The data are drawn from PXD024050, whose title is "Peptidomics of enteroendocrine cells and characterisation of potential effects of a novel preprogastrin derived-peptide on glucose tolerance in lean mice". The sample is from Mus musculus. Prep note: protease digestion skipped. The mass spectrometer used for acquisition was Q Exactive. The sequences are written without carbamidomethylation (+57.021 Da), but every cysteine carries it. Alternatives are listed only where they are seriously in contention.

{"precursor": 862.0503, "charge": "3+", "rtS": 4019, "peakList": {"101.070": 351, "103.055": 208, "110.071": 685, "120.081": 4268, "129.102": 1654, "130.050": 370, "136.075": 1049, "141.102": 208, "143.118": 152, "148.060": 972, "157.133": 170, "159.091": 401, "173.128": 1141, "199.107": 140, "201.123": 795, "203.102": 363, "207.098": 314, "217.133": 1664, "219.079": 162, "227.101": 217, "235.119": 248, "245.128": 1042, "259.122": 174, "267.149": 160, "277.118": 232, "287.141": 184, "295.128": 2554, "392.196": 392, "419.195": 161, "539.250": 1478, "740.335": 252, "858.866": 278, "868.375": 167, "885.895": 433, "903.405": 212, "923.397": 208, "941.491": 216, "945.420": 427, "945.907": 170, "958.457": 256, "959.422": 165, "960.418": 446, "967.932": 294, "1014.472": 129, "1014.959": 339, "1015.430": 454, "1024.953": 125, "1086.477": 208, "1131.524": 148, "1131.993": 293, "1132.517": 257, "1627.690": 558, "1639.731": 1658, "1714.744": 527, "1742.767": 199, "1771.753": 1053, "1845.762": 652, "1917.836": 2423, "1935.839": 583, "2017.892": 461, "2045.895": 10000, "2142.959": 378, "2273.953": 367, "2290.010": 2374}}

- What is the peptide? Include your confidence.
  SLMSPSHYGPPSFHNMFQPFFE
ID confidence: very strong

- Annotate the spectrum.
  148.060: y1
295.128: y2
539.250: y4
945.420: y7
201.123: b2
419.195: b4
740.335: b7
903.405: b8
960.418: b9
1639.731: b15
885.895: b16++
1917.836: b17
959.422: b17++
2045.895: b18
2142.959: b19
2290.010: b20
130.050: y1-H2O
277.118: y2-H2O
173.128: a2
2017.892: a18
217.133: int. PF-CO
219.079: int. MS
245.128: int. PF
392.196: int. PFF
101.070: imm(Q)
110.071: imm(H)
120.081: imm(F)
136.075: imm(Y)

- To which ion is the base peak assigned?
  mz=2045.895; ion=b18; description=the first 18 residues (SLMSPSHYGPPSFHNMFQ), charge 1+

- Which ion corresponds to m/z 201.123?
  At m/z 201.123: b2, corresponding to the first 2 residues (SL), charge 1+.